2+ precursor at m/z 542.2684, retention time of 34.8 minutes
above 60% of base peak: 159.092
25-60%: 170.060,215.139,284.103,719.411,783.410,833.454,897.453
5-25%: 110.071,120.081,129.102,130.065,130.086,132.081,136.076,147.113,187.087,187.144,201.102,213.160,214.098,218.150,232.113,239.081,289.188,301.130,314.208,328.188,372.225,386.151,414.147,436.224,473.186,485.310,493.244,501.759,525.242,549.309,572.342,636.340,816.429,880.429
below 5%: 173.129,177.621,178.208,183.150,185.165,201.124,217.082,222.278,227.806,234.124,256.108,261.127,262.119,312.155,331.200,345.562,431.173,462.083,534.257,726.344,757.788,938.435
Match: WNFSLM[Oxidation]AAK
Estimated probability: 99%
Mods: oxidation on M6
Elemental formula: C50H74N12O13S
Calculated monoisotopic mass: 1082.5219 Da
Precursor mass error: +0.3 ppm
Intensity explained: 59%
Bond coverage: 8 of 8
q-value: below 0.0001
Protein: Peptidase S9, prolyl oligopeptidase active site domain protein (Fjoh_0636, A5FM97)
Annotated peaks: 120.08 -> imm(F), 129.10 -> y1-H2O+, 130.09 -> y1-NH3+, 147.11 -> y1+, 159.09 -> imm(W), 201.12 -> y2-NH3+, 218.15 -> y2+, 234.12 -> int(NF-CO), 261.13 -> int(LM[Oxidation]), 262.12 -> int(NF), 284.10 -> b2-NH3+, 289.19 -> y3+, 301.13 -> b2+, 372.23 -> y4-CH4SO+, 431.17 -> b3-NH3+, 436.22 -> y4+, 485.31 -> y5-CH4SO+, 549.31 -> y5+, 572.34 -> y6-CH4SO+, 636.34 -> y6+, 719.41 -> y7-CH4SO+, 783.41 -> y7+, 833.45 -> y8-CH4SO+, 880.43 -> y8-NH3+, 897.45 -> y8+

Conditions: In terms of species, the sample is from Flavobacterium johnsoniae UW101. Sample conditions: strain: UW101; extract: SDS-PAGE gel bands, trypsin digest. Proteins were cut into peptides with trypsin. The instrument used was Orbitrap Fusion Lumos.